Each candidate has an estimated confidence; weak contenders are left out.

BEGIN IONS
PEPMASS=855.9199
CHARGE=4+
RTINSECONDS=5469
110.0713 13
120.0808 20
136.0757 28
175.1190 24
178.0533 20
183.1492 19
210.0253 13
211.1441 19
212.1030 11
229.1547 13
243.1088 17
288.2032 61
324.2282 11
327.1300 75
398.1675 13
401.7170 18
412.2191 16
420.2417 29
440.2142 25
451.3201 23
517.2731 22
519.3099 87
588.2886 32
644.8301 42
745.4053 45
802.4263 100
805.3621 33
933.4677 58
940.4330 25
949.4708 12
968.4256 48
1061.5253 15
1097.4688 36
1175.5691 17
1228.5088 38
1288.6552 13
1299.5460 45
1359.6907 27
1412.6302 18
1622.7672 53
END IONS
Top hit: (tmtpro)-DVPEGMQNLAPNDLPLLAMEYC(cam)QGGDLR
Assignment confidence: 99%
Precursor error: +0.6 ppm; Share of listed intensity explained: 80%; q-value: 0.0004; Protein match: Inhibitor of nuclear factor kappa-B kinase subunit beta (Ikbkb, O88351); Order not shown by the fragments: P3-E4, P11-L14, P15-L16, C22-Q23, G24-D26
Matched peaks:
* 136.0757 = imm(Y)
* 175.1190 = y1
* 183.1492 = int LP-CO
* 211.1441 = int LP
* 212.1030 = int PN
* 243.1088 = int QN
* 288.2032 = y2
* 324.2282 = int LPL
* 327.1300 = int PND
* 398.1675 = int APND
* 420.2417 = b1
* 440.2142 = int PNDL
* 517.2731 = y5
* 519.3099 = b2
* 745.4053 = b4
* 802.4263 = b5
* 805.3621 = y7
* 933.4677 = b6
* 968.4256 = y8
* 1061.5253 = b7
* 1097.4688 = y9
* 1175.5691 = b8
* 1228.5088 = y10
* 1288.6552 = b9
* 1299.5460 = y11
* 1359.6907 = b10
* 1412.6302 = y12
* 1622.7672 = y14

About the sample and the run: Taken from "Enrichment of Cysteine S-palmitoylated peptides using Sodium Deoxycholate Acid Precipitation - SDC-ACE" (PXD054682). Species in the dataset: Acyrthosiphon pisum and Mus musculus. Conditions of this sample: material: tissue membrane protein fraction (pooled TMT mix of six tissues); tmt channels: kidney, heart, brain, liver, brown adipose tissue, white adipose tissue (2 replicates each), tissue mixture; extract: SDC-ACE enriched de-palmitoylated peptides; method: TMTpro labelling, high pH RP fractionation, Orbitrap Exploris 480, HCD; fraction: high pH fraction 04. The proteins were cleaved with trypsin. Peptides were fragmented with HCD.